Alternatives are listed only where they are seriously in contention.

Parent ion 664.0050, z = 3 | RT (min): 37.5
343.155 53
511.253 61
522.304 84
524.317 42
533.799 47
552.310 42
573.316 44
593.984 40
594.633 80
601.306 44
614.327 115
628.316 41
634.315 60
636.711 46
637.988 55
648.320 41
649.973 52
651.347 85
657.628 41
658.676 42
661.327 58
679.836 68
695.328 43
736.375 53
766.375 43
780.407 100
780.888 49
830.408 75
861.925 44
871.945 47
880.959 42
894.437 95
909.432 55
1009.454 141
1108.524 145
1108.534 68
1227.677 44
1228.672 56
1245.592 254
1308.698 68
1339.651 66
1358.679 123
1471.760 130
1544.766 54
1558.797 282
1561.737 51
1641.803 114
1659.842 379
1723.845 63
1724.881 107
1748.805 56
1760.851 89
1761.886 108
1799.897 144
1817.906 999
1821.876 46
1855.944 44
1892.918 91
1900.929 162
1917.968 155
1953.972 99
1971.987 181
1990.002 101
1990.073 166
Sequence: ATGTTSILHVDQDEYIAR
P(correct): 99%
PTMs: none | Formula: C85H136N24O31 | Theoretical neutral mass: 1988.9803 Da | Precursor mass error: +6.4 ppm | Intensity explained: 59% | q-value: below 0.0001 | Stretches of unproven order: A1-T2, Y15-R18
Identified fragments: 522.304 = y4 | 651.347 = y5 | 766.375 = y6 | 894.437 = y7 | 1009.454 = y8 | 1108.524 = y9 | 1245.592 = y10 | 1358.679 = y11 | 679.836 = y11^2+ | 1471.760 = y12 | 736.375 = y12^2+ | 1558.797 = y13 | 1659.842 = y14 | 830.408 = y14^2+ | 1760.851 = y15 | 880.959 = y15^2+ | 1817.906 = y16 | 1339.651 = b13 | 634.315 = y5-NH3 | 1641.803 = y14-H2O | 871.945 = y15-H2O^2+ | 1799.897 = y16-H2O | 1900.929 = y17-H2O | 661.327 = b13-H2O^2+ | 1990.002 = p

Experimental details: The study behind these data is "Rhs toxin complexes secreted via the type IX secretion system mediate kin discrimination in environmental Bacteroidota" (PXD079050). In terms of species, the sample is from Chryseobacterium nematophagum. Conditions of this sample: material: culture supernatant (secreted proteins); time: overnight culture; extract: TCA precipitation. Proteolytic enzyme: trypsin. Spectra were acquired on timsTOF HT.